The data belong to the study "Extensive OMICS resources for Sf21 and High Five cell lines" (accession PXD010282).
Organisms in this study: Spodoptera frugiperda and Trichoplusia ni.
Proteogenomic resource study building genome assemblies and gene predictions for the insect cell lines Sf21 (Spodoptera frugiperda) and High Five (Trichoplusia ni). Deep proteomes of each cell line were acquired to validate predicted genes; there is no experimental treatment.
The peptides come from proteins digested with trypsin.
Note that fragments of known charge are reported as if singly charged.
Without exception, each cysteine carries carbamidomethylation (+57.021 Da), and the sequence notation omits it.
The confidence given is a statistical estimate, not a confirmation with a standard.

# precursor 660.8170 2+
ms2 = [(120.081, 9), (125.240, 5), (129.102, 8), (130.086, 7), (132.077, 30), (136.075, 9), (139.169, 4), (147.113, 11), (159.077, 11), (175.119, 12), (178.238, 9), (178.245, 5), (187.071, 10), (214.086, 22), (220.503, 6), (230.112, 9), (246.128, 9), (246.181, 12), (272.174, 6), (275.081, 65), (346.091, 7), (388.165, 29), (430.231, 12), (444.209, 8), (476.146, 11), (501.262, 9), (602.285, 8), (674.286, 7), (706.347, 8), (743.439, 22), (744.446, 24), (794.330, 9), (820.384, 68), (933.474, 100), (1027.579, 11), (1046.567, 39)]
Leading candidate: NCLINDDMVVK
Match confidence: almost certain, 99%
Mods: only the fixed ones; Elemental formula: C54H93N15O19S2; Monoisotopic mass: 1319.6214 Da; Precursor mass error: -1.4 ppm; Bonds covered: 6 of 10; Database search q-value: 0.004; Stretches of unproven order: N1-C2, D6-V9
Fragment annotation: 129.102 y1-H2O, 130.086 y1-NH3, 147.113 y1, 246.181 y2, 275.081 b2, 388.165 b3, 476.146 internal NDDM, 706.347 y6, 820.384 y7, 933.474 y8, 1046.567 y9